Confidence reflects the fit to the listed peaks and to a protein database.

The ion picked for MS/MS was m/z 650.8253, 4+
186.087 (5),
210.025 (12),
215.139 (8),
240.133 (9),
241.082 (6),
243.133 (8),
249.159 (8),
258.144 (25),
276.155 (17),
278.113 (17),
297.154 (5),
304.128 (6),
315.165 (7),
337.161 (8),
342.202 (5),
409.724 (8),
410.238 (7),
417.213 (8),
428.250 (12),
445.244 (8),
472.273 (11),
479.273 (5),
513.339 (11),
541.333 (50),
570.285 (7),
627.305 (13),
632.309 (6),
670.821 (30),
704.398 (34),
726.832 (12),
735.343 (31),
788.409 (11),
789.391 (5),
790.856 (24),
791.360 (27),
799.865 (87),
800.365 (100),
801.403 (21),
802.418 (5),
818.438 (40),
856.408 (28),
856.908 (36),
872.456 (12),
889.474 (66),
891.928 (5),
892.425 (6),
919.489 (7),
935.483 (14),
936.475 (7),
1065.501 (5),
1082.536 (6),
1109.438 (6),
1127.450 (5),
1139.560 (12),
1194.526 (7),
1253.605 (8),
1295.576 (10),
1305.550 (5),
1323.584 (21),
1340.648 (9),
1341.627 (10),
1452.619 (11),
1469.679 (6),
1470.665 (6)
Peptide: KADLLYNAIEESNGFFRC[Carbamidomethyl]PVEK (prob. 99%)
Modified residues: carbamidomethylation on C18 | Elemental formula: C116H178N30O36S | Calculated monoisotopic mass: 2599.2741 Da | Precursor error: -0.8 ppm
Explained peaks: 800.365: y13 2+ M+1, 799.865: y13 2+, 889.474: b8, 541.333: b5, 818.438: b7, 856.908: y14 2+ M+1, 704.398: b6, 735.343: y12 2+, 670.821: y11 2+, 856.408: y14 2+, 791.360: y13-NH3 2+, 258.144: y2-H2O, 790.856: y13-H2O 2+, 801.403: b7-NH3, 278.113: internal-YN, 276.155: y2, 935.483: y7, 627.305: y10 2+, 872.456: b8-NH3, 428.250: b4, 1139.560: y9, 726.832: y12-NH3 2+, 472.273: y4, 788.409: y6, 513.339: a5, 1340.648: y11, 409.724: b7 2+, 445.244: b8 2+, 243.133: internal-IE, 215.139: internal-IE-CO, 1253.605: y10, 570.285: y9 2+, 315.165: b3, 410.238: b4-H2O, 632.309: y5, 1082.536: y8, 892.425: y15 2+ M+1, 1469.679: y12, 342.202: internal-DLL, 891.928: y15 2+, 297.154: b3-H2O, 186.087: internal-NA

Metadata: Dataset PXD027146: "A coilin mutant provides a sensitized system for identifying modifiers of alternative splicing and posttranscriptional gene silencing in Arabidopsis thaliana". The sample was obtained from Arabidopsis thaliana. The sample: strain: Col-0; material: seedlings; time: 2 weeks old. Protease: trypsin. Data were collected with HCD fragmentation on Q Exactive.